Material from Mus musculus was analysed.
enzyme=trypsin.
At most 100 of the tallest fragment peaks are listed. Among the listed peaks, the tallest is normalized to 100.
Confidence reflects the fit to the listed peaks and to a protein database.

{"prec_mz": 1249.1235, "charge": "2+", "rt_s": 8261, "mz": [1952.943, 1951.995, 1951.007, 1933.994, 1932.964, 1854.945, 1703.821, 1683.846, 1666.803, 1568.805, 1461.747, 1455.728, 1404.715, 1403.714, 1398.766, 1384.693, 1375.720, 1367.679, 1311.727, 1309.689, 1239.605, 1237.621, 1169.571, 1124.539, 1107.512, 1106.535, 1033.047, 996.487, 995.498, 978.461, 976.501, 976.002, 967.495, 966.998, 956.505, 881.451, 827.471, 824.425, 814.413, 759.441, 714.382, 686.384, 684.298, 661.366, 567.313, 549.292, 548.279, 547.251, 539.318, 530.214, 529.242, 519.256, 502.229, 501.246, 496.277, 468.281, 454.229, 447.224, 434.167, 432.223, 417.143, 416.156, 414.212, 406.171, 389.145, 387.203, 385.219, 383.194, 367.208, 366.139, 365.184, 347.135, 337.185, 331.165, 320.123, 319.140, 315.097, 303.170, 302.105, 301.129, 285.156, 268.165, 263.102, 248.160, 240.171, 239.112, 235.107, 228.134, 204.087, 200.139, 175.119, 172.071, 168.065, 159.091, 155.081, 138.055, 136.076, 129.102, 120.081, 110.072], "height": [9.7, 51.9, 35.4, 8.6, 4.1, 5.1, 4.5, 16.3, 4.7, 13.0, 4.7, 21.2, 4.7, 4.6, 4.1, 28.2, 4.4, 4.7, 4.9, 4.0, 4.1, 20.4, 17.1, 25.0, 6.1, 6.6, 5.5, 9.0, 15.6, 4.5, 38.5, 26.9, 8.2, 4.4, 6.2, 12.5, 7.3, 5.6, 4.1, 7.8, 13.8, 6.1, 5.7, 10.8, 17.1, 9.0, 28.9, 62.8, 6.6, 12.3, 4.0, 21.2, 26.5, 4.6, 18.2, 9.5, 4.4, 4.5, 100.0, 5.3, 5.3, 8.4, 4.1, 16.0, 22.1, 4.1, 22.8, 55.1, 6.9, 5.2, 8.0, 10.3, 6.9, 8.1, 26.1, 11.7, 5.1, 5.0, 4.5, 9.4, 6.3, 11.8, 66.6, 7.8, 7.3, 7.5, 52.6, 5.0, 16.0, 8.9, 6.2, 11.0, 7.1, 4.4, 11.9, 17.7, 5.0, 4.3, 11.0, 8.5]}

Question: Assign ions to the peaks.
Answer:
y2	248.160
y3	385.219
y4	548.279
y5	661.366
y6	824.425
y7	881.451
y8	995.498
y9	1124.539
y10	1237.621
y11	1384.693
y12	1455.728
y13	1568.805
y14	1683.846
y17	1951.007
y17^2	976.002
b2	263.102
b3	320.123
b4	434.167
b5	547.251
b8	814.413
y1-H2O	129.102
y3-H2O	367.208
y8-NH3	978.461
y9-H2O	1106.535
y9-NH3	1107.512
y14-NH3	1666.803
y17-H2O^2	966.998
y17-NH3^2	967.495
b4-H2O	416.156
b4-NH3	417.143
b5-H2O	529.242
b7-NH3	684.298
a2	235.107
a4	406.171
a5	519.256
internal PG	155.081
internal GN	172.071
internal NI-CO	200.139
internal NI	228.134
internal HT	239.112
internal IPG	268.165
internal GNI	285.156
internal YH	301.129
internal FGN	319.140
internal PGID	383.194
internal IYH	414.212
internal FGNI	432.223
internal DLAF	447.224
internal PGIDL	496.277
internal PGIDLA	567.313
imm H	110.072
imm F	120.081
imm Y	136.076
y17^2+i	976.501
y17+i	1951.995

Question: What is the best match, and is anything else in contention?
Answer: DFGNIPGIDLAFIENGYIYHTK
Assignment confidence: 99%